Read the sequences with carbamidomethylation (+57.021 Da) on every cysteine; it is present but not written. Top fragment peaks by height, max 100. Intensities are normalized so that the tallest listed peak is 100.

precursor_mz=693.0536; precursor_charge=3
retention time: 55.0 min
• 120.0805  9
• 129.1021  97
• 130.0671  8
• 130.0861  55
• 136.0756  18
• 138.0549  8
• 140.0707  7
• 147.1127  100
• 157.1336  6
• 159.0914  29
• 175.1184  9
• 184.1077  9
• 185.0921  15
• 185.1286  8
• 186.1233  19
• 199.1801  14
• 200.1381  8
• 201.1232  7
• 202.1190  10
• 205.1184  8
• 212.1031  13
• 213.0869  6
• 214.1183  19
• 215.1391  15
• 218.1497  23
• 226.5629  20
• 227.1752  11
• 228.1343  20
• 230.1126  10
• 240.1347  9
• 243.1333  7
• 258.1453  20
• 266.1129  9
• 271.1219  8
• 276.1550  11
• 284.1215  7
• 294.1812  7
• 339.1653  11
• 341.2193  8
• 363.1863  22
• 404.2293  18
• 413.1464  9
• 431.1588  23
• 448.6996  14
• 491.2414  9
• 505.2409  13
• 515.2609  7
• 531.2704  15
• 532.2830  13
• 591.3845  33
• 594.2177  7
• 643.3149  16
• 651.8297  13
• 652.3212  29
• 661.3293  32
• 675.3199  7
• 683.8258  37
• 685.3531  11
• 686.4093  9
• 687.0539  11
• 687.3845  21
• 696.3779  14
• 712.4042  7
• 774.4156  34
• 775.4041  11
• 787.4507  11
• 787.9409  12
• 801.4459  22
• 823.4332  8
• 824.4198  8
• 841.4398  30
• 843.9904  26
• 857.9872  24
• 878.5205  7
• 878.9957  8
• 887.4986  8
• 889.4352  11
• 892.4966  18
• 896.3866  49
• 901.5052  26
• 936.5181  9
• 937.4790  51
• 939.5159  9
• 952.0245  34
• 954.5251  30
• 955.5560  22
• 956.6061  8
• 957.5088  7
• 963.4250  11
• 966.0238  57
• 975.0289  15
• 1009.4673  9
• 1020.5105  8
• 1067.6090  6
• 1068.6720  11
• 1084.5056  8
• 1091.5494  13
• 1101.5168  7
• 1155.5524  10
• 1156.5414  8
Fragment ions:
147.1127: y1 +K
276.1550: y2 +E
363.1863: y3 +S
686.4093: y6 +PII
1068.6720: y9 +IIR
591.3845: y10^2+ +I
531.2704: b4
896.3866: b7 +YSD
448.6996: b7^2+
1009.4673: b8 +I
505.2409: b8^2+
696.3779: b11^2+ +IIR
801.4459: b13^2+ +PI
857.9872: b14^2+ +I
901.5052: b15^2+ +S
966.0238: b16^2+ +E
129.1021: y1-H2O
130.0861: y1-NH3
258.1453: y2-H2O
130.0671: y2-NH3^2+
271.1219: b2-NH3
892.4966: b15-H2O^2+
957.5088: b16-NH3^2+
687.0539: precursor-H2O^3+
687.3845: precursor-NH3^3+
136.0756: imm. Y
Proposed sequence: MRKDYSDIIIRPIISEK (confident, 99%)
Mass error: -0.6 ppm; Share of listed intensity explained: 40%; Cleavages seen: 8 of 16; Taxon: Fervidobacterium pennivorans; Residues the ladder does not order: M1-D4, Y5-D7, I9-R11, P12-I13

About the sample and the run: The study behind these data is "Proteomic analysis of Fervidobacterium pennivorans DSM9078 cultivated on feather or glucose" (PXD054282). The specimen is from Fervidobacterium pennivorans DSM 9078. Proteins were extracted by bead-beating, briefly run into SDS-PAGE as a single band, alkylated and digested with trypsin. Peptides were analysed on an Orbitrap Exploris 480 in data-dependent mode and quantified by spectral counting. Sample details: strain: DSM 9078; genome: CP003260. Enzyme used for proteolysis: trypsin. These spectra were measured on Orbitrap Exploris 480.